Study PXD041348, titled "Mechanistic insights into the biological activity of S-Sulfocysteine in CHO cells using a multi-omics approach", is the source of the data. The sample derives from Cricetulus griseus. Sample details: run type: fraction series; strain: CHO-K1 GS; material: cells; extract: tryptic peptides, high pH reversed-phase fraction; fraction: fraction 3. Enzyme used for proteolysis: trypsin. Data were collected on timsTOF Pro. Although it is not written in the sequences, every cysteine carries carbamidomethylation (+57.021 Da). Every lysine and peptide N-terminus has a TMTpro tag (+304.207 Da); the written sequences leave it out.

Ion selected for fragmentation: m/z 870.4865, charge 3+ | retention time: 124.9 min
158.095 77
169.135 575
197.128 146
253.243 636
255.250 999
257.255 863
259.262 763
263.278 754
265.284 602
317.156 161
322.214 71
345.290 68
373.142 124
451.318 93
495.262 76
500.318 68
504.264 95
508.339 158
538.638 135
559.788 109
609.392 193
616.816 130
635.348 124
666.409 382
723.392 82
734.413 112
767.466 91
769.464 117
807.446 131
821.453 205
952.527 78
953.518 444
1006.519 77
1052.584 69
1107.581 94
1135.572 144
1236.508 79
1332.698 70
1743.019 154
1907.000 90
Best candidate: AVCVSQGEPVLLVGETGTGK (confidence 99%)
Mods: only the fixed ones
Elemental formula: C101[13C]14H195N25[15N]4O36S
Monoisotopic mass: 2608.4391 Da
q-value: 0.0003
Measured neutral mass: 2608.438 Da
Fragment assignments: y1+ (451.318); y2+ (508.339); y3+ (609.392); b3+ (635.348); y4+ (666.409); b4+ (734.413); y5+ (767.466); b5+ (821.453); y7+ (953.518); b7+ (1006.519); y8+ (1052.584); a8+ (1107.581); b8+ (1135.572)